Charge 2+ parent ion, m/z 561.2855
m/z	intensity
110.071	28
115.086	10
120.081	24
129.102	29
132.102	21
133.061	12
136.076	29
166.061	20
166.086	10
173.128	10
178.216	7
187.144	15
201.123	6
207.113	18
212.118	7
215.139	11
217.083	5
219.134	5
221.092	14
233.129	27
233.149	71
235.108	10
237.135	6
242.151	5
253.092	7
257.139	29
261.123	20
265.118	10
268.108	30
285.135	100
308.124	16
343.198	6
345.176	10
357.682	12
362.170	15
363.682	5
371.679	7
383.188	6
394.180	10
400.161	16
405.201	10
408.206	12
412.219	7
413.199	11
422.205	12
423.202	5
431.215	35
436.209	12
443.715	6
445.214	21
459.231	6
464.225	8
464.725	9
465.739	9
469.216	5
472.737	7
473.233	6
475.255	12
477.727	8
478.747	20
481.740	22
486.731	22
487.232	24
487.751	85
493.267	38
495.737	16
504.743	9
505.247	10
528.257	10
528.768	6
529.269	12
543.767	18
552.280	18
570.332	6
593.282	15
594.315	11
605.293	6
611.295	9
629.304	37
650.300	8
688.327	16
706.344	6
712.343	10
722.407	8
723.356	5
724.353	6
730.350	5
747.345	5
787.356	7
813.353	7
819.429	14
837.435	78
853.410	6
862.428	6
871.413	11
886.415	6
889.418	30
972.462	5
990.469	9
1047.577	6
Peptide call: FHDKTPYTI - 99%
Elemental formula: C53H76N12O15
Error: +1.0 ppm
Cleavages seen: 8 of 8
Species: Homo sapiens
Neutral mass: 1120.556 Da
Identified fragments: y1 (132.102); y2 (233.149); y4 (493.267); y5 (594.315); y6 (722.407); y7 (837.435); y8²⁺ (487.751); b2 (285.135); b3 (400.161); b4 (528.257); b5 (629.304); b6²⁺ (363.682); b7 (889.418); b7²⁺ (445.214); b8 (990.469); b8²⁺ (495.737); y2-H2O (215.139); y4-H2O (475.255); y7-H2O (819.429); y8-H2O²⁺ (478.747); b5-H2O (611.295); b7-H2O (871.413); b7-H2O²⁺ (436.209); b8-H2O (972.462); b8-H2O²⁺ (486.731); a2 (257.139); prec-H2O²⁺ (552.280); internal PY-CO (233.129); internal HD (253.092); internal PY (261.123); internal YT (265.118); internal DKT (345.176); internal TPY (362.170); imm H (110.071); imm F (120.081); imm Y (136.076); b8-H2O²⁺ iso1 (487.232)

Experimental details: The sample material stems from Homo sapiens. The sample: extract: HLA-I bound peptides (immunoprecipitation). No protease step here; the peptides were measured undigested. For these measurements the instrument was Orbitrap Fusion Lumos and fragmentation was done by HCD.